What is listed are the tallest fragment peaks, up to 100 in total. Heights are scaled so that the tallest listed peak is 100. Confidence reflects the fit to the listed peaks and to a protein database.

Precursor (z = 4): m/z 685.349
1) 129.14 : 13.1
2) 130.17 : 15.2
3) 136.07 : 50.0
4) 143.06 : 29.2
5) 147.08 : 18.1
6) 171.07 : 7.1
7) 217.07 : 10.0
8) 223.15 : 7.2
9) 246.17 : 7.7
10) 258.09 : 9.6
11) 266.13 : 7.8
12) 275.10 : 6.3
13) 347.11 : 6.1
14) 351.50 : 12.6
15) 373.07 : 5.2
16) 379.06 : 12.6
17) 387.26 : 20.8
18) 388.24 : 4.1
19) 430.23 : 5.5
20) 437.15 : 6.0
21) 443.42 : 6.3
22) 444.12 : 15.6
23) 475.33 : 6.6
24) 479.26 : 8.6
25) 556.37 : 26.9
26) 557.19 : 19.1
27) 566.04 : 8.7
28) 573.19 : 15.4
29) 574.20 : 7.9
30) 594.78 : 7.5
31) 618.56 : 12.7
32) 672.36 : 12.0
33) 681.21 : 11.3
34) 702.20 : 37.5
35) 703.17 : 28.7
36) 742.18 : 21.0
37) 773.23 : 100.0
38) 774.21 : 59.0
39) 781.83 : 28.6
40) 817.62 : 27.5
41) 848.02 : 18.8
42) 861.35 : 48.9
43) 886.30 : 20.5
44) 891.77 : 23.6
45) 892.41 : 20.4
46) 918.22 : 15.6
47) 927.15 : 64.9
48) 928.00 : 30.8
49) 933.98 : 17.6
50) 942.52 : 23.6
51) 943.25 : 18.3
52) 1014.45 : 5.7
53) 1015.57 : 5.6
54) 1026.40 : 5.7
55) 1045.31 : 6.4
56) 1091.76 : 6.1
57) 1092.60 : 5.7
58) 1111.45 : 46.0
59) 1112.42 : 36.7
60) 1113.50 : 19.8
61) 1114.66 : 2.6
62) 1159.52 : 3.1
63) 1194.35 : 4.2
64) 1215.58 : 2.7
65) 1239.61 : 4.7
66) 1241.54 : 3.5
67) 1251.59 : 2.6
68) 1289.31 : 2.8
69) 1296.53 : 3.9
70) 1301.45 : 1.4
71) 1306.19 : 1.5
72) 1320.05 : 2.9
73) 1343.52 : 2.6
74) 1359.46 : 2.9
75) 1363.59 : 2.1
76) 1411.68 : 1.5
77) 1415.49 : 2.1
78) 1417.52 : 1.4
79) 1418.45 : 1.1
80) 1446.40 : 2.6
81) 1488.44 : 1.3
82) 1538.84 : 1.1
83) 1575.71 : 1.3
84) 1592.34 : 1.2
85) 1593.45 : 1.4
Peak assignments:
m/z 147.08: y(1)
m/z 246.17: y(2)
m/z 347.11: y(3)
m/z 1014.45: y(10)
m/z 1111.45: y(11)
m/z 556.37: y(11)^2
m/z 1239.61: y(12)
m/z 848.02: y(16)^2
m/z 891.77: y(17)^2
m/z 927.15: y(18)^2
m/z 618.56: y(18)^3
m/z 861.35: y(25)^3
m/z 373.07: b(3)
m/z 444.12: b(4)
m/z 573.19: b(5)
m/z 702.20: b(6)
m/z 351.50: b(6)^2
m/z 773.23: b(7)
m/z 886.30: b(8)
m/z 479.26: b(9)^2
m/z 1296.53: b(25)^2
m/z 1026.40: b(10)-H2O
m/z 129.14: a(1) or y(1)-H2O
m/z 387.26: b(7)^2 or y(7)^2
m/z 774.21: b(7)+i
m/z 1112.42: y(11)+i
ID: RSEAEEAIASFNGHKPPGSSEPITVK
Probability: 0.99
Competing matches: none close
Calculated monoisotopic mass: 2737.3671 Da | Share of listed intensity explained: 53% | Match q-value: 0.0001 | Order not fixed by the main ion series: S2-E3, F11-H14, P17-I23

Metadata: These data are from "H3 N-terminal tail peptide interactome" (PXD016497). In terms of species, the sample is from Xenopus laevis. Experimental condition: material: egg extract; extract: biotinylated H3.3 N-terminal tail peptide pull-down, streptavidin beads. Digested with trypsin. Spectra were recorded on Orbitrap Fusion using HCD fragmentation. Fragment tolerance: 0.5 m/z.